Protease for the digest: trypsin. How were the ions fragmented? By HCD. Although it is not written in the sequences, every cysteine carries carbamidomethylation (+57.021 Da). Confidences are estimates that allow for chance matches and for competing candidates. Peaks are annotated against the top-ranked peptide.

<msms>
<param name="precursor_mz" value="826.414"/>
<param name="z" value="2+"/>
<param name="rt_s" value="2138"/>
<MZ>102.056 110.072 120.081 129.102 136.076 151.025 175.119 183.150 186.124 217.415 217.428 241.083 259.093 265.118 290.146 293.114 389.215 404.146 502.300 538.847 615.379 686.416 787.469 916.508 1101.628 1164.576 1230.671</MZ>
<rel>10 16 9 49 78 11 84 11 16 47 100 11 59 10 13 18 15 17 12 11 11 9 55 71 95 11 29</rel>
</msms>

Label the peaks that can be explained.
175.12 [y(1) +R] | 290.15 [y(2) +D] | 389.22 [y(3) +V] | 502.30 [y(4) +L] | 615.38 [y(5) +L] | 686.42 [y(6) +A] | 787.47 [y(7) +T] | 916.51 [y(8) +E] | 1101.63 [y(10) +GK] | 1230.67 [y(11) +E] | 259.09 [b(2) +EE] | 241.08 [b(2)-H2O] | 404.15 [b(3)-H2O] | 102.06 [a(1)] | 186.12 [int. GK] | 265.12 [int. EY-CO] | 293.11 [int. EY] | 136.08 [Y immonium]

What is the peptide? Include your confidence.
EEYEGKETALLVDR (99%)

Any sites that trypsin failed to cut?
Count: 1. Location: after K6.